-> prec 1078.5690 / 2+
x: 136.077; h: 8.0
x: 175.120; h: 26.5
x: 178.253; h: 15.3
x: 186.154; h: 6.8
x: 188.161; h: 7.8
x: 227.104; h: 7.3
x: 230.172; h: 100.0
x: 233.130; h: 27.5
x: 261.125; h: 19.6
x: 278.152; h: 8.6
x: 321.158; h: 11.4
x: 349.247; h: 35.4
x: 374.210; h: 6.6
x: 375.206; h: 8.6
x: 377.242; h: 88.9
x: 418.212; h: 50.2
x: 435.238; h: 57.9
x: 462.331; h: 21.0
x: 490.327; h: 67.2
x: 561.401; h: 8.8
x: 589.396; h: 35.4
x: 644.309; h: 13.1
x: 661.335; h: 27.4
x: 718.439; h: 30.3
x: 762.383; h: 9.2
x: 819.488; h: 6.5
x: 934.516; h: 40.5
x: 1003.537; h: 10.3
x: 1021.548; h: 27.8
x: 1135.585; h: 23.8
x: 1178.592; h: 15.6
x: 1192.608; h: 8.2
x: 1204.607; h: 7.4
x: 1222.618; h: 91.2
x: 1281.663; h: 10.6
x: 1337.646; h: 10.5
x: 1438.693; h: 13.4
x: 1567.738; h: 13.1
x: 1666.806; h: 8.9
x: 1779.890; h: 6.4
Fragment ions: 230.172 is intact tag, 1222.618 is y10, 377.242 is b1, 490.327 is b2, 435.238 is y3, 418.212 is y3-NH3, 934.516 is b6, 349.247 is a1, 589.396 is b3, 718.439 is b4, 1021.548 is b7, 233.130 is int(PY-CO), 661.335 is y5, 175.120 is y1, 1135.585 is y9, 462.331 is a2, 261.125 is int(PY), 1438.693 is y12, 644.309 is y5-NH3, 1567.738 is y13, 321.158 is y2-NH3, 1281.663 is b9, 1337.646 is y11, 1003.537 is b7-H2O, 762.383 is y6, 1666.806 is y14, 561.401 is a3, 136.077 is imm Y, 1204.607 is y10-H2O, 227.104 is int(PE), 374.210 is int(PYL), 819.488 is b5, 1779.890 is y15
Assignment: [+229.1629]-FLVETDSPYLTPEPYR (prob. 99%)
Modifications: a TMT 6/10/11-plex tag on the N-terminus | Chemical formula: C98[13C]4H151N20[15N]O30 | Calculated monoisotopic mass: 2155.1040 Da | Precursor mass error: +9.0 ppm | Intensity explained: 93% | Cleavages seen: 12 of 15 | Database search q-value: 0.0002 | Source protein: Hydrolase, TatD family (Dhaf_0068, B8FY32) | Protein positions: 197-212 | Species: Desulfitobacterium hafniense

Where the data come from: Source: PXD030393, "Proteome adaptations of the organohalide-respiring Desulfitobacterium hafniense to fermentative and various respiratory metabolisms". Species of origin: Desulfitobacterium hafniense DCB-2. Sample conditions: strain: DCB-2; material: cells; extract: OFF-Gel peptide fraction; fraction: 01. Cleavage enzyme: trypsin. The instrument in this experiment was Orbitrap Fusion Lumos; ions were fragmented by HCD.